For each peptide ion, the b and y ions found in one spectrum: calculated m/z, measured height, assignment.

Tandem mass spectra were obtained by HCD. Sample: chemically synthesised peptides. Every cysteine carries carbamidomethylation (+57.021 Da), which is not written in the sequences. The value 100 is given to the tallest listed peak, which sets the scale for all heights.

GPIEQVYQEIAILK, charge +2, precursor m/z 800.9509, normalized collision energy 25
"147.1128","26" [y1]
"155.0815","27" [b2]
"260.1969","40" [y2]
"268.1656","27" [b3]
"373.2809","9" [y3]
"397.2082","30" [b4]
"444.3181","13" [y4]
"525.2667","17" [b5]
"624.3351","33" [b6]
"686.4447","17" [y6]
"772.4401","8" [y13++]
"814.5033","20" [y7]
"977.5666","100" [y8]
"1044.4996","8" [b9]
"1076.6350","55" [y9]
"1204.6936","51" [y10]
"1228.6208","14" [b11]
"1333.7362","49" [y11]
"1341.7048","11" [b12]
"1446.8203","9" [y12]

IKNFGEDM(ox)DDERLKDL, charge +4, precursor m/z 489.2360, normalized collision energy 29
"132.1019","58" [y1]
"242.1863","18" [b2]
"247.1288","28" [y2]
"322.7081","4" [y5++]
"345.1845","4" [b6++]
"356.2292","11" [b3]
"375.2238","10" [y3]
"387.2294","100" [y6++]
"422.5275","4" [y10+++]
"444.7429","24" [y7++]
"502.2564","29" [y8++]
"560.3191","7" [b5]
"575.7740","33" [y9++]
"608.2807","26" [b15+++]
"614.2842","69" [y15+++]
"633.2875","44" [y10++]
"697.8088","7" [y11++]
"773.4516","9" [y6]
"799.8538","12" [y13++]
"856.8752","10" [y14++]
"888.4785","9" [y7]
"1003.5055","8" [y8]

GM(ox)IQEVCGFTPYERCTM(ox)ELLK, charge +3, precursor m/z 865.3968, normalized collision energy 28
"147.1128","9" [y1]
"205.0641","91" [b2]
"260.1969","9" [y2]
"318.1482","22" [b3]
"373.2809","3" [y3]
"446.2068","8" [b4]
"575.2494","13" [b5]
"674.3178","11" [b6]
"728.3522","25" [y11++]
"778.8760","16" [y12++]
"834.3484","5" [b7]
"852.4102","11" [y13++]
"880.9210","33" [y14++]
"960.9363","100" [y15++]
"1010.4705","72" [y16++]
"1074.9918","87" [y17++]
"1139.0211","54" [y18++]
"1195.5631","36" [y19++]
"1195.5809","36" [y9]
"1455.6970","7" [y11]

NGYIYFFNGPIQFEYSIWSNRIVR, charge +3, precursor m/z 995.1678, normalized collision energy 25
"172.0717","9" [b2]
"335.1350","98" [b3]
"448.2191","24" [b4]
"611.2824","7" [b5]
"758.3508","5" [b6]
"785.4122","3" [y12++]
"849.4415","3" [y13++]
"905.4192","3" [b7]
"954.5099","16" [y15++]
"983.0207","45" [y16++]
"1040.0421","49" [y17++]
"1113.5764","62" [y18++]
"1187.1106","65" [y19++]
"1268.6422","100" [y20++]
"1325.1843","35" [y21++]

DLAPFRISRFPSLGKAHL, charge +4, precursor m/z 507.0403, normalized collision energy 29
"132.1019","2" [y1]
"229.1183","14" [b2]
"263.1608","1" [y5++]
"269.1608","2" [y2]
"300.1554","2" [b3]
"319.7029","1" [y6++]
"340.1979","1" [y3]
"411.7452","1" [y8++]
"468.2929","1" [y4]
"525.3143","1" [y5]
"543.6509","1" [y14+++]
"562.6544","3" [b15+++]
"576.0019","50" [y15+++]
"586.3334","1" [b16+++]
"599.6809","100" [y16+++]
"632.0197","2" [b17+++]
"637.3756","3" [y17+++]
"663.3881","1" [y12++]
"694.3777","2" [b12++]

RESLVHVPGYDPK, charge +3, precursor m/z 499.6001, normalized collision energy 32
"147.1128","14" [y1]
"244.1656","100" [y2]
"338.6687","1" [y6++]
"359.1925","1" [y3]
"361.7008","72" [b6++]
"373.1830","1" [b3]
"411.2350","9" [b7++]
"486.2671","7" [b4]
"488.2722","3" [b9++]
"522.2559","1" [y4]
"569.8038","1" [b10++]
"579.2773","3" [y5]
"585.3355","81" [b5]
"627.3173","19" [b11++]
"676.3301","44" [y6]
"722.3944","37" [b6]
"775.3985","4" [y7]
"821.4628","45" [b7]

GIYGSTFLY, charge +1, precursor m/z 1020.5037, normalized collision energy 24
"171.1128","1" [b2]
"182.0812","1" [y1]
"295.1652","9" [y2]
"334.1761","4" [b3]
"391.1976","7" [b4]
"442.2336","6" [y3]
"478.2296","11" [b5]
"579.2773","31" [b6]
"630.3134","5" [y5]
"687.3348","13" [y6]
"726.3457","81" [b7]
"839.4298","100" [b8]
"850.3981","36" [y7]
"963.4822","1" [y8]